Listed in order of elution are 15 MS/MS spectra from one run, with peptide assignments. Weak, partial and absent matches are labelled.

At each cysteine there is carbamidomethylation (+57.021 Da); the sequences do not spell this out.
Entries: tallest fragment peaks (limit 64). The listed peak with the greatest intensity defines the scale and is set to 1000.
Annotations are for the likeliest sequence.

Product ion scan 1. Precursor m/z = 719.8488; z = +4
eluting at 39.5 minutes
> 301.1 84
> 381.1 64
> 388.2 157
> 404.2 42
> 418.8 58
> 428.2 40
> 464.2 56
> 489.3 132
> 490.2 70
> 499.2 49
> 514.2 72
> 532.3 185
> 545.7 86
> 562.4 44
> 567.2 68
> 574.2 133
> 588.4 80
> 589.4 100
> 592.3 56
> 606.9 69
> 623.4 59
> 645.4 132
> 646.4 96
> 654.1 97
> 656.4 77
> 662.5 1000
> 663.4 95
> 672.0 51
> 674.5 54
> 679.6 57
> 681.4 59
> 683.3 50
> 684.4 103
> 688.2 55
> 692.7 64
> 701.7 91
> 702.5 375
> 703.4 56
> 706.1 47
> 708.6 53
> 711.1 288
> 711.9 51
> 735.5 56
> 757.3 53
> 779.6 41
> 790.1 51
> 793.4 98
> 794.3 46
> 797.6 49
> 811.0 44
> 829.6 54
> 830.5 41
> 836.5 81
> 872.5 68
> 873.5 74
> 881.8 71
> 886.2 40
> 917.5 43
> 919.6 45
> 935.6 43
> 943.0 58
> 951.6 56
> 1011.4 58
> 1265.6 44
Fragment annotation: 381.1 b3, 388.2 y3, 489.3 y4, 588.4 y5, 735.5 y6, 836.5 y7, 917.5 y8-H2O, 935.6 y8, 943.0 b16^2
Candidates: {"ENHPDVQIN(+0.98)LHCHSTTGVTM(+15.99)VTLQK": "low, 50%", "ENHPDVQ(+0.98)INLHCHSTTGVTM(+15.99)VTLQK": "very low, 20%"}

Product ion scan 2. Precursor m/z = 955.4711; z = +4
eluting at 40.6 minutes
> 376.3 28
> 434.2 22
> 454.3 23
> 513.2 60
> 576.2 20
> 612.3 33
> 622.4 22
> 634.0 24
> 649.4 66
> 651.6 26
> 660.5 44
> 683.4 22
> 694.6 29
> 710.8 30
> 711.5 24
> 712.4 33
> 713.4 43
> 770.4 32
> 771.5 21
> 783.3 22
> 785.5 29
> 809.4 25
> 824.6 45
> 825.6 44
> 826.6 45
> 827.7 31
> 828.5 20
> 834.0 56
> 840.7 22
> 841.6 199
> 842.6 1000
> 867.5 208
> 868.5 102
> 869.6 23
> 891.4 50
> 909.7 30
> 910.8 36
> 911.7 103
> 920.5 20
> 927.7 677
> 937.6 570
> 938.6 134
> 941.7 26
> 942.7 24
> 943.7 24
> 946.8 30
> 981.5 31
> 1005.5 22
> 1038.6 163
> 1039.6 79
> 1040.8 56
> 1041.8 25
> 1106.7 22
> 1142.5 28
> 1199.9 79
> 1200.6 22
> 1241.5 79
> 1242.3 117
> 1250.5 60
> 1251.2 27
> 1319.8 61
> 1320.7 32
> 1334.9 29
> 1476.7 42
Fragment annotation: 376.3 y4, 513.2 y5, 649.4 b5, 660.5 y14^2, 683.4 y7, 770.4 y8, 867.5 y9, 868.5 y9 13C, 927.7 b26^3, 981.5 y10, 1038.6 y11, 1039.6 y11 13C, 1106.7 b20^2, 1319.8 y14, 1320.7 y14 13C
Candidates: {"RTYLDHAATSPLRPCAAQAMADTPALGNPSAVHGSGR via the M+1 peak": "low, 50%", "RTYLDHAATSPLRPCAAQ(+0.98)AMADTPALGNPSAVHGSGR": "very low, 20%", "RTYLDHAATSPLR(+0.98)PCAAQAMADTPALGNPSAVHGSGR": "very low, 5%"}

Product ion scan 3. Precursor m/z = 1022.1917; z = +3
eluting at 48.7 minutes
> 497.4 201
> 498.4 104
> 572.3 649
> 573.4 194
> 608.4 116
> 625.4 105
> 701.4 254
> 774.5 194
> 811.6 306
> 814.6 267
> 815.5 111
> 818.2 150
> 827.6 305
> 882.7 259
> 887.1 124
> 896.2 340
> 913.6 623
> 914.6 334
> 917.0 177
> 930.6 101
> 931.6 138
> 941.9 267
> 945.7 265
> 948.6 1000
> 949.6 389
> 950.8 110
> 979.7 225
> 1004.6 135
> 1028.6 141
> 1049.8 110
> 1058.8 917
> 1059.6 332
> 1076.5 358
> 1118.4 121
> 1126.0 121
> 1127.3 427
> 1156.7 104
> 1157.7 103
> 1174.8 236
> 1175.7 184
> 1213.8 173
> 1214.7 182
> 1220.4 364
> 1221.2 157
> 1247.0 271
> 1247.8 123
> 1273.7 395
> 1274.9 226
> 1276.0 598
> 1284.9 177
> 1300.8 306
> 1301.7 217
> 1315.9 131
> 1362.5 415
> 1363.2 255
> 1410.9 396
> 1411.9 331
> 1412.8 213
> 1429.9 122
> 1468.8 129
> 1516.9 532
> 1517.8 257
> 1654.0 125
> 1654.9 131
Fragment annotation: 497.4 b5, 572.3 y4, 573.4 y4 13C, 625.4 b6, 701.4 y5, 774.5 b13^2, 811.6 b7, 814.6 y6, 815.5 y6 13C, 818.2 b14^2, 882.7 b15^2, 913.6 y7, 914.6 y7 13C, 917.0 b16-H2O^2, 930.6 b8-H2O, 931.6 b8-NH3, 941.9 y24^3, 948.6 b8, 949.6 b8 13C, 979.7 y25^3, 1028.6 y8, 1058.8 y18^2, 1076.5 b19^2, 1126.0 b20^2, 1156.7 b10-H2O, 1174.8 b10, 1175.7 b10 13C, 1214.7 y10, 1220.4 y20^2, 1273.7 b11, 1274.9 b11 13C, 1284.9 y21^2, 1301.7 y11, 1315.9 b23^2, 1362.5 y23^2, 1410.9 b12, 1411.9 b12 13C, 1468.8 y25^2
Candidates: {"KLVGVQWHPEVHHSESGQ(+0.98)DVLEHFLR": "medium, 70%", "KLVGVQWHPEVHHSESGQDVLEHFLR via the M+1 peak": "very low, 20%"}

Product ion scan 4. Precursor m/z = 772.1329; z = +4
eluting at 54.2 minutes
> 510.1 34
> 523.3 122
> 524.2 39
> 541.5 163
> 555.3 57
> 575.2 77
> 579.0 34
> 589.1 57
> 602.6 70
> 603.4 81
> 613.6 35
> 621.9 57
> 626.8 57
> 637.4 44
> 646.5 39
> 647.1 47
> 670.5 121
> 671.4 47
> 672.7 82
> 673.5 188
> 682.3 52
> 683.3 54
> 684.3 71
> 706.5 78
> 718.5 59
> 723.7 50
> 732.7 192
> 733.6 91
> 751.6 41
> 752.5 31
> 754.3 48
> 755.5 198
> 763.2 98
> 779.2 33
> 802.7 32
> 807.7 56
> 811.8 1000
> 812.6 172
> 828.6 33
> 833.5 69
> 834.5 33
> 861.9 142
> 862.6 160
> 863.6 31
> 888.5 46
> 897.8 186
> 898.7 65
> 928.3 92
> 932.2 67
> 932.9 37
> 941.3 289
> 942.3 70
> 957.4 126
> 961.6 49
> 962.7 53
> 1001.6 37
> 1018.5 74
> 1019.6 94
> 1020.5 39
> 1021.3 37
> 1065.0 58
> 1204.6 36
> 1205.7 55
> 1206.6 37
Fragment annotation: no assignments
Candidates: no peptide assigned

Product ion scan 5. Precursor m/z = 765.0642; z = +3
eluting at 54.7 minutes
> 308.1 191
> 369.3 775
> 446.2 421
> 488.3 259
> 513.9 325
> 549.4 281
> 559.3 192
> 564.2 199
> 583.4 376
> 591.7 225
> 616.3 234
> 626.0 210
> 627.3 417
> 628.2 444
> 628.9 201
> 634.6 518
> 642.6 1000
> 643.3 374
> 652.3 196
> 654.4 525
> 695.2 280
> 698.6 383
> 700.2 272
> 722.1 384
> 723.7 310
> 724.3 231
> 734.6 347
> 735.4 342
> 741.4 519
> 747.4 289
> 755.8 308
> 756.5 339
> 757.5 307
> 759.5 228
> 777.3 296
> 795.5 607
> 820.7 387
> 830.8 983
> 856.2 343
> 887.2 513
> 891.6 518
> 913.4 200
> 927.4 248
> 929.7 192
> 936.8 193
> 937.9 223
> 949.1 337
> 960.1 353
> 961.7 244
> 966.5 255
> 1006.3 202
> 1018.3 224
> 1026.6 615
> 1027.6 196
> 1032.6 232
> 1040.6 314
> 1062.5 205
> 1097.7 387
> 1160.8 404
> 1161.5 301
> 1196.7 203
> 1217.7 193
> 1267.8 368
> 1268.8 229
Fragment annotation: 446.2 y4, 513.9 y10^2, 549.4 y11^2, 583.4 b6, 627.3 y12^2, 634.6 b13^2, 654.4 b7, 741.4 b8, 757.5 y7, 759.5 parent-H2O^3, 777.3 y15^2, 820.7 y16^2, 856.2 y17^2, 891.6 y18^2, 927.4 b10, 1026.6 y10, 1027.6 y10 13C, 1040.6 b11, 1062.5 y21^2, 1097.7 y11, 1196.7 b12, 1267.8 b13, 1268.8 b13 13C
Candidates: {"AVLDLAASGELRAPN(+0.98)GDPVSPSR": "fairly high, 85%"}
Modified residues: deamidation on N15; Elemental formula: C97H161N29O35; Precursor mass error: -0.1 ppm; Intensity explained: 38%

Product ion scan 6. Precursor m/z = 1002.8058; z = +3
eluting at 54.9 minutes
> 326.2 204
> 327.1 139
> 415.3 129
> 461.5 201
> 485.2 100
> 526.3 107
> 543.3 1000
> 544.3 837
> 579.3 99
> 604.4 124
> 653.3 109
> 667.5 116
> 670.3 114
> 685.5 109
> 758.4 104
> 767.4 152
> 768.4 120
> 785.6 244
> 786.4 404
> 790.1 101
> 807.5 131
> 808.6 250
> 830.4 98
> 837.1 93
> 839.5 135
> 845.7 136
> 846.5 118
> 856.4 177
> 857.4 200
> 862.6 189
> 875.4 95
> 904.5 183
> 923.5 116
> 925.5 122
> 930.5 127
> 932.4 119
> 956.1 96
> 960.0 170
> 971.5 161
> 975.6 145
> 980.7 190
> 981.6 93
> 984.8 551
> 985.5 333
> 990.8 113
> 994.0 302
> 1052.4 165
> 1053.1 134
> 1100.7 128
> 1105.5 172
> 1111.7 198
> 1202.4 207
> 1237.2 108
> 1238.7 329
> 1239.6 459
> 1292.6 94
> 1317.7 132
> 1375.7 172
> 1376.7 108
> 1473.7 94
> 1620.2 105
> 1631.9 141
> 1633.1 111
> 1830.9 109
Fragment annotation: 604.4 y6, 653.3 b6-H2O, 758.4 a7, 786.4 b7, 807.5 b14-H2O^2, 837.1 y15-H2O^2, 845.7 y15^2, 923.5 y9, 925.5 b8-NH3, 1052.4 y10, 1105.5 b9, 1202.4 b10 or b20^2, 1237.2 y21^2, 1238.7 y11, 1375.7 y12, 1376.7 y12 13C, 1631.9 b14, 1633.1 b14 13C
Candidates: {"FLTTAHDRYPNAMIHWEDFGAAN(+0.98)ATR": "medium, 65%"}

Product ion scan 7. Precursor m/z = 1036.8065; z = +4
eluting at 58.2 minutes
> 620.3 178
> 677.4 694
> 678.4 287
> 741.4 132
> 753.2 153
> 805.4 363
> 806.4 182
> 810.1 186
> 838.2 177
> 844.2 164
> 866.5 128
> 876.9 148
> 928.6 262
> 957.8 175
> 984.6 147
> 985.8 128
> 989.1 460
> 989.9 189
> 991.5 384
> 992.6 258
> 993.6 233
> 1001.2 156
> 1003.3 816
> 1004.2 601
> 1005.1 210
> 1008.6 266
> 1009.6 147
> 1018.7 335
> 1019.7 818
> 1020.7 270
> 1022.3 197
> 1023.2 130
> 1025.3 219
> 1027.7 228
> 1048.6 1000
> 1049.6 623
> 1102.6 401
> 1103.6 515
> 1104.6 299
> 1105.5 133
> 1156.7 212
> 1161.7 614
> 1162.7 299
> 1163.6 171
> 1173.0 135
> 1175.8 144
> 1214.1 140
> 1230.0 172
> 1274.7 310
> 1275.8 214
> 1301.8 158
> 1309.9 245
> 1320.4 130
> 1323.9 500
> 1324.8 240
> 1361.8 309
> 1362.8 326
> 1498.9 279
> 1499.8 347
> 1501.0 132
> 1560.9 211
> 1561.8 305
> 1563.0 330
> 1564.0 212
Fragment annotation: 620.3 y6, 677.4 y7, 678.4 y7 13C, 805.4 y8, 806.4 y8 13C, 928.6 b27^3, 991.5 y9, 992.6 y9 13C, 1048.6 y10, 1049.6 y10 13C, 1161.7 y11, 1162.7 y11 13C, 1173.0 b23^2, 1274.7 y12, 1275.8 y12 13C, 1309.9 b13, 1361.8 y13, 1362.8 y13 13C, 1498.9 y14, 1560.9 b15-H2O
Candidates: {"LRDAVTSTSHALGLRPLPTASQATTVHSLLGWQGPGSGFR via the M+1 peak": "fairly high, 85%"}
Modified residues: none; Elemental formula: C182H292N56O55; Intensity explained: 39%

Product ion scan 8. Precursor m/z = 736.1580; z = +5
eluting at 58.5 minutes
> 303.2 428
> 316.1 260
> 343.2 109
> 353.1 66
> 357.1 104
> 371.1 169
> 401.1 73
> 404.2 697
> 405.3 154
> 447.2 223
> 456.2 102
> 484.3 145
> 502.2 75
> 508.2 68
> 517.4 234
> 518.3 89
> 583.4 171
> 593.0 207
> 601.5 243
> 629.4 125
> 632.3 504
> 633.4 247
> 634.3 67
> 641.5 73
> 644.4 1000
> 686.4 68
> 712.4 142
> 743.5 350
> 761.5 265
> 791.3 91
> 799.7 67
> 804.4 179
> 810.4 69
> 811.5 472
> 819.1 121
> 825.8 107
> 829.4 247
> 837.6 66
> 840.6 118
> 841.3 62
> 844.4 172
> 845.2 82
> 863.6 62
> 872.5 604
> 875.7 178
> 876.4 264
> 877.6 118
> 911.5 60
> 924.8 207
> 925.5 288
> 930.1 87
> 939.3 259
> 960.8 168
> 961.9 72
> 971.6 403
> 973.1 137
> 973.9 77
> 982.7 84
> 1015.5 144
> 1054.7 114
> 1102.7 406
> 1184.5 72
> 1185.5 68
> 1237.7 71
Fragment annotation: 303.2 y3, 316.1 b3, 404.2 y4, 405.3 y4 13C, 447.2 b4, 517.4 y5, 518.3 y5 13C, 632.3 y6, 633.4 y6 13C, 761.5 y7, 804.4 y14^2, 844.4 y8-H2O, 845.2 y8-H2O 13C, 1184.5 y11-H2O, 1185.5 y11-H2O 13C, 1237.7 b21^2
Candidates: {"TDVMPTTQSQFHHAKPVYEYLPGWTEDITGAR via the M+1 peak": "fairly high, 90%"}
Modified residues: none; Elemental formula: C165H243N43O51S; Intensity explained: 31%

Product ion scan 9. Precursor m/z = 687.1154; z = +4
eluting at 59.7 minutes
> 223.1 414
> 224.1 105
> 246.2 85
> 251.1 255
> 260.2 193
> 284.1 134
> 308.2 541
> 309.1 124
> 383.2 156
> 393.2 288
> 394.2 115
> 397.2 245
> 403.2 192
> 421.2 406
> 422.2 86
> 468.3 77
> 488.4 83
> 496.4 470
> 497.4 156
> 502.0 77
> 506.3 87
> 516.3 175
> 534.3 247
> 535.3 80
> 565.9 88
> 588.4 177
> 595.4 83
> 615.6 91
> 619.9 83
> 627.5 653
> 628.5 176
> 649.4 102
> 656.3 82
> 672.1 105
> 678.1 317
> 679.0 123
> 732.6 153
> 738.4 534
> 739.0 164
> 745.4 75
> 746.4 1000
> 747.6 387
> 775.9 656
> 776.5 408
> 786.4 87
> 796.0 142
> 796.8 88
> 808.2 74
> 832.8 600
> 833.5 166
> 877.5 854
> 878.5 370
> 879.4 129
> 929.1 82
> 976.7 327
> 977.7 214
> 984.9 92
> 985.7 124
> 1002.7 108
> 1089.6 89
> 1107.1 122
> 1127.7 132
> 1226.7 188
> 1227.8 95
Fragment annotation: 223.1 a2, 251.1 b2, 260.2 y2, 308.2 b3, 393.2 a4, 403.2 b4-H2O, 421.2 b4, 422.2 b4 13C, 502.0 y9^2, 506.3 a5, 516.3 b5-H2O, 534.3 b5, 535.3 b5 13C, 565.9 y10^2, 615.6 y11^2, 649.4 b6, 672.1 y12^2, 738.4 y19^3, 745.4 y13^2, 775.9 y20^3, 786.4 y7-H2O or b21^3, 796.0 y14^2, 832.8 y22^3, 877.5 y15^2, 1002.7 y9, 1107.1 y19^2
Candidates: {"SYGLLDQNTYTFLVKPTAN(+0.98)KTEIK": "medium, 75%"}

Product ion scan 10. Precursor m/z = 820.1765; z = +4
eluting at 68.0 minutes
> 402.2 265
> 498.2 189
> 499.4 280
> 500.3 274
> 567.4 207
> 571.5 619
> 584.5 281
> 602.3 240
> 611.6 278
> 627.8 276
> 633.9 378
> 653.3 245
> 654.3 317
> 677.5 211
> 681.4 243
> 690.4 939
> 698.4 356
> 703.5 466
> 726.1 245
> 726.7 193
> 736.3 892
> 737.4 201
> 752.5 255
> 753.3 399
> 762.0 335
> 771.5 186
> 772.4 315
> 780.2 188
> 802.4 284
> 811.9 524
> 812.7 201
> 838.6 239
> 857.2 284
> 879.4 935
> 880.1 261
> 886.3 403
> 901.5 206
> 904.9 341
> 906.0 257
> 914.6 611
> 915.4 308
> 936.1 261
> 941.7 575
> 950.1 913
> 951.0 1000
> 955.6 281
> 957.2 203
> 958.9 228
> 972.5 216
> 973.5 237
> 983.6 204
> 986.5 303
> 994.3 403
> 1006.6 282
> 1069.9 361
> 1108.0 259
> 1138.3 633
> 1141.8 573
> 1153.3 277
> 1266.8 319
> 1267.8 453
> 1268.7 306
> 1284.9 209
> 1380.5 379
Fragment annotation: 567.4 b6-NH3, 571.5 y10^2, 584.5 b6, 627.8 y11^2 or y18-H2O^3, 633.9 y18^3 or b13^2, 681.4 b7, 726.1 b15^2, 752.5 b8, 771.5 y14^2 or y22^3, 811.9 b17^2, 838.6 a9, 879.4 y16^2, 904.9 b19^2, 914.6 y17^2, 950.1 y18^2, 1006.6 y19^2, 1141.8 y10, 1266.8 b13
Candidates: {"VLVTGNPANTN(+0.98)ALIAATNATDIPNDHFAALTR": "low, 45%", "VLVTGNPAN(+0.98)TNALIAATNATDIPNDHFAALTR": "very low, 35%", "VLVTGN(+0.98)PANTNALIAATNATDIPNDHFAALTR": "very low, 5%"}

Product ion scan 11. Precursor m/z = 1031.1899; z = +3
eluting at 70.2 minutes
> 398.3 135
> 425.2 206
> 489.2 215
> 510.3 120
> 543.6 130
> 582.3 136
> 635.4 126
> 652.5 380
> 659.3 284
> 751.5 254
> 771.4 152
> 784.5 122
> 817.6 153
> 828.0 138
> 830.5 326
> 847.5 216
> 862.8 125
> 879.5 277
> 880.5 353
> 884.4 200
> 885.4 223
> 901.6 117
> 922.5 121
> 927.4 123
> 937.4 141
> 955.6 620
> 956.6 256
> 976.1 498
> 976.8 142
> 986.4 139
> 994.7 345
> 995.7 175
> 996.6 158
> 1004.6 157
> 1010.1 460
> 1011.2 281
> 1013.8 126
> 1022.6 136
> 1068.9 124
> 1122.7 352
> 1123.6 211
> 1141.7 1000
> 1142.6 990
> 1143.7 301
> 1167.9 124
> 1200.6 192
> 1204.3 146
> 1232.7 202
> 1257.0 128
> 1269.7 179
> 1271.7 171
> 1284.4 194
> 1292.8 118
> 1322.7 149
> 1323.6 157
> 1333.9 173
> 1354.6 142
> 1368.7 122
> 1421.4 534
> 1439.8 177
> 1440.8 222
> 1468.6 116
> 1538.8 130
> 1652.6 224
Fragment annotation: 425.2 y3, 510.3 b5, 635.4 y12^2 or y5-NH3, 652.5 y5, 751.5 y6, 771.4 b7, 862.8 b16^2, 879.5 y8, 884.4 b8, 927.4 y18^2 or a9, 955.6 b9, 956.6 b9 13C, 976.1 y19^2, 994.7 y9, 995.7 y9 13C, 1122.7 y11, 1141.7 b10, 1269.7 y12, 1322.7 b12-NH3, 1368.7 y13, 1421.4 y27^2, 1439.8 y14
Candidates: {"HLGSDFNLAWPTAQ(+0.98)IAVM(+15.99)GADGAVNILHR": "medium, 80%"}

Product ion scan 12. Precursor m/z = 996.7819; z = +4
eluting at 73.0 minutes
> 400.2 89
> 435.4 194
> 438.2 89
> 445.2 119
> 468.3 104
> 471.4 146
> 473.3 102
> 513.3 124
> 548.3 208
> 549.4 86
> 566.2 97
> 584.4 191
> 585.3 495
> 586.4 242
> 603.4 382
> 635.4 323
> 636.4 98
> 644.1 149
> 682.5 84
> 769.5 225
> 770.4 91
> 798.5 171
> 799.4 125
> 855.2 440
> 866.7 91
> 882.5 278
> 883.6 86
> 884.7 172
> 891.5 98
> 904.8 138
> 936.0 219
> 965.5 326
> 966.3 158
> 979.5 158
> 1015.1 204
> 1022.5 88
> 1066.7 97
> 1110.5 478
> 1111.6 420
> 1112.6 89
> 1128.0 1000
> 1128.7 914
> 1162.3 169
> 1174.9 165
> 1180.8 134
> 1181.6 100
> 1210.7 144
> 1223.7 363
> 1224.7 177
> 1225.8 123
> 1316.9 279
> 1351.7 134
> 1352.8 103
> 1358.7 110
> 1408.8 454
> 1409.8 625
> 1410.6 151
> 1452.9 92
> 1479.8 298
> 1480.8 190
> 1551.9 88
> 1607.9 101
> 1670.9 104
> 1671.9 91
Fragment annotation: 445.2 b4, 473.3 y5, 585.3 b6-H2O, 586.4 b6-H2O 13C, 603.4 b6, 682.5 b7-H2O or y19^3, 965.5 y18^2, 1022.5 y19^2, 1128.0 y32^3, 1128.7 y21-H2O^2
Candidates: {"LLFAGTPEIACPALAALDDDPRHDVVAVLTRPDAAVGR via the M+1 peak": "low, 60%"}

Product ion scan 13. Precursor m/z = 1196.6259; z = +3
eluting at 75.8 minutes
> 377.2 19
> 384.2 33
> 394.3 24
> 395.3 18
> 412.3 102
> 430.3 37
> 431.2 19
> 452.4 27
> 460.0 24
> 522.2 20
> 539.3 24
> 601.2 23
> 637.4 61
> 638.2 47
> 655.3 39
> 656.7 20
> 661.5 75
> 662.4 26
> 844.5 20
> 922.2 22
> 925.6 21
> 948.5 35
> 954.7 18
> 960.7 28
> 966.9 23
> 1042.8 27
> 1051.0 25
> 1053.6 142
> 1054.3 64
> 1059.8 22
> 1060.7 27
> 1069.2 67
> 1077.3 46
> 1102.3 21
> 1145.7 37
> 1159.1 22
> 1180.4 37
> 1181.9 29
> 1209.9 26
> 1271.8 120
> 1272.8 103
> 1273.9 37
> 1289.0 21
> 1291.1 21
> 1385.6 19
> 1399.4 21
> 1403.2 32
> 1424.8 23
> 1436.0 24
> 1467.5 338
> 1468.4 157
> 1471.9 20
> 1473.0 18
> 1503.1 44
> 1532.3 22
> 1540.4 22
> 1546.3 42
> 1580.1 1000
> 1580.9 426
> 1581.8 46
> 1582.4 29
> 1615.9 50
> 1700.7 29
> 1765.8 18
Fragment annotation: 412.3 b5-H2O, 430.3 b5, 452.4 y7^2, 637.4 b8-H2O, 655.3 b8, 661.5 y5, 662.4 y5 13C, 948.5 y16^2, 960.7 y8, 1053.6 y30^3, 1059.8 y9, 1159.1 b24^2, 1271.8 y11, 1272.8 y11 13C, 1467.5 y27^2, 1471.9 y13, 1473.0 y13 13C, 1503.1 y28^2, 1580.1 y30^2
Candidates: {"GLTSAPGAPEQ(+0.98)LDAGALAAHWTSLPDVGLEPLYLR": "medium, 65%"}

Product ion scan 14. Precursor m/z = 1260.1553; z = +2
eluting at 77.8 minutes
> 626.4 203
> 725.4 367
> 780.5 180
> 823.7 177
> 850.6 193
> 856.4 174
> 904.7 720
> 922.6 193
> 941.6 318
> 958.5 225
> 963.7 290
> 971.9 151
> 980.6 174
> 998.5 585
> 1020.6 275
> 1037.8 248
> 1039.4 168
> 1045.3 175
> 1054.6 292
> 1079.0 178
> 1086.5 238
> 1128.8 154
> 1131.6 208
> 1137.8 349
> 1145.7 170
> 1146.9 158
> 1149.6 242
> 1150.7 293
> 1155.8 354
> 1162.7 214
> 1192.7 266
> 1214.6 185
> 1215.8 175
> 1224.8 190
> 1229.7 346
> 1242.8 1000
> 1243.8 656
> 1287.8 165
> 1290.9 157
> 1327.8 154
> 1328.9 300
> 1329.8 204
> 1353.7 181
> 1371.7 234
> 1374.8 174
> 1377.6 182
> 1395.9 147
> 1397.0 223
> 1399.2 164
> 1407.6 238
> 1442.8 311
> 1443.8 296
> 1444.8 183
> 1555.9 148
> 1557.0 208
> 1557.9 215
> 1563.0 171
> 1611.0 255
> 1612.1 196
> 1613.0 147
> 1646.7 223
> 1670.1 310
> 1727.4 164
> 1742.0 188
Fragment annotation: 850.6 b7, 958.5 y8, 963.7 b8, 1137.8 b20^2, 1229.7 y11, 1290.9 b11, 1328.9 y12, 1329.8 y12 13C, 1443.8 y13, 1444.8 y13 13C, 1557.0 y14, 1557.9 y14 13C, 1670.1 y15
Candidates: {"TLQIWHALIDVSLAGFN(+0.98)ETYAR": "very low, 35%"}

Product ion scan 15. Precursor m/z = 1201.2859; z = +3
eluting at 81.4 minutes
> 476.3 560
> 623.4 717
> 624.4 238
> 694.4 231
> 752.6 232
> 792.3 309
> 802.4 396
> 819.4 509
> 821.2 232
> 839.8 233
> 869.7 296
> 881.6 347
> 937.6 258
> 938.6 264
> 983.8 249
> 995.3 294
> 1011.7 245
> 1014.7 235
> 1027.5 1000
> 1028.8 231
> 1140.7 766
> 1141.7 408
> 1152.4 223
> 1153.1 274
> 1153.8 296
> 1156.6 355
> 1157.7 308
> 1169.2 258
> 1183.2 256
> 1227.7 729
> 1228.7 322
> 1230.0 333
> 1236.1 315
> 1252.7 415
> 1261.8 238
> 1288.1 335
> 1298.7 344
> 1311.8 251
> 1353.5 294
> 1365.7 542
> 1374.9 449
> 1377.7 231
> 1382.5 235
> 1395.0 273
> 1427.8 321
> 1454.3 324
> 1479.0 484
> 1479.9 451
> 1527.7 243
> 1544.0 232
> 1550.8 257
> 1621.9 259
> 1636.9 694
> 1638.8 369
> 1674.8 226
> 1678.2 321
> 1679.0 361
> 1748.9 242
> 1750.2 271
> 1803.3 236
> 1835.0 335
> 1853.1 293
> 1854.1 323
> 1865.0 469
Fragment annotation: 476.3 y4, 623.4 y5, 624.4 y5 13C, 694.4 y6, 839.8 b17^2, 869.7 y16^2, 1027.5 y9, 1152.4 b23^2, 1156.6 y10, 1157.7 y10 13C, 1227.7 y11, 1228.7 y11 13C, 1252.7 b12, 1288.1 b26^2, 1298.7 y12, 1365.7 b13, 1454.3 b29^2, 1479.0 b14, 1479.9 b14 13C, 1636.9 y15, 1748.9 b18
Candidates: {"AALELDPDTQVVLLAGAADTPQIAAEFDAAFTDLK via the M+1 peak": "fairly high, 90%"}
Modified residues: none; Elemental formula: C161H254N38O55; Intensity explained: 41%

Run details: Source organism: Cutibacterium granulosum DSM 20700. Protein digestion was performed with trypsin. Fragmentation: CID; instrument: Orbitrap Fusion Lumos. The fragment scans are low resolution (about ±0.5 m/z).